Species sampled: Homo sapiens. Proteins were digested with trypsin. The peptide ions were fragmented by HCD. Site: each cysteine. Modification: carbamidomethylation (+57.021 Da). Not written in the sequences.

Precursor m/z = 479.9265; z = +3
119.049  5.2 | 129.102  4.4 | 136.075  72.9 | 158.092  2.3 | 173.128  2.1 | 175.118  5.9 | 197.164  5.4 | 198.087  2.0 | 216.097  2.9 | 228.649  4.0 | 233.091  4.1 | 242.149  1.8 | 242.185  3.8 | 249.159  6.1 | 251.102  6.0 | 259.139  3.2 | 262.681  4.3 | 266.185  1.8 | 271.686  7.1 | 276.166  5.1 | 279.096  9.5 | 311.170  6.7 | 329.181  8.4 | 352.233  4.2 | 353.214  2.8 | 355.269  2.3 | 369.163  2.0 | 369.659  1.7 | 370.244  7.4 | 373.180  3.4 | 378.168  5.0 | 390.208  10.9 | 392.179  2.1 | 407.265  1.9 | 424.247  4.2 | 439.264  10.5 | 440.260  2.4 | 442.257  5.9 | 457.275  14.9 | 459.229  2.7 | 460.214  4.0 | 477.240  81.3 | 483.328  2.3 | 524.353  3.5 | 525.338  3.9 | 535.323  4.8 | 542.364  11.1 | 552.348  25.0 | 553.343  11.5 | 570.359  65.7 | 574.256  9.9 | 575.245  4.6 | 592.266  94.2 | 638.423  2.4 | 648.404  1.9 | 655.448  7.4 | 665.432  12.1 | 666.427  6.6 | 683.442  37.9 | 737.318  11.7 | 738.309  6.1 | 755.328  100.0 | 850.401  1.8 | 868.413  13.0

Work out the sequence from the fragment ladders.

Precursor (3+) at m/z 479.9265: neutral mass 1436.758 Da.

y ladder (C-terminus first), start = water + proton (19.018):
y1 175.118: +156.100 = R
y2 276.166: +101.048 = T
y3 390.208: +114.042 = N
y4 477.240: +87.032 = S
y5 592.266: +115.026 = D
y6 755.328: +163.062 = Y
y7 868.413: +113.085 = L/I
MH+ exceeds the last y ion by 569.35, corresponding to residues not identified by this step

b ladder from the N-terminus, baseline proton = 1.007:
b2 242.185: +241.178 = a mass that would fit K + L/I
b3 370.244: +128.059 = Q
b4 457.275: +87.031 = S
b5 570.359: +113.084 = L/I
b6 683.442: +113.083 = L/I

From these steps alone: <241.178>QSLLYDSNTR. Any L could be I.

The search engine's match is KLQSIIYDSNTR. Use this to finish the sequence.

241.178: KL, 241.179 by calculation
The whole peptide comes to 1436.762 Da, against 1436.758 measured.

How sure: 99%
Fragment annotation:
136.08 imm. Y
158.09 y1-NH3
175.12 y1
198.09 int. QS-H2O
216.10 int. QS
242.15 int. LQ
242.19 b2
251.10 int. YD-CO
259.14 y2-NH3
276.17 y2
279.10 int. YD
311.17 int. LQS-H2O
329.18 int. LQS
352.23 b3-H2O
353.21 b3-NH3
369.16 y6-H2O²⁺
369.66 y6-NH3²⁺
370.24 b3
373.18 y3-NH3
378.17 y6²⁺
390.21 y3
392.18 int. IYD
439.26 b4-H2O
457.28 b4
459.23 y4-H2O
460.21 y4-NH3
477.24 y4
542.36 a5
552.35 b5-H2O
570.36 b5
574.26 y5-H2O
575.25 y5-NH3
592.27 y5
655.45 a6
665.43 b6-H2O
683.44 b6
737.32 y6-H2O
738.31 y6-NH3
755.33 y6
850.40 y7-H2O
868.41 y7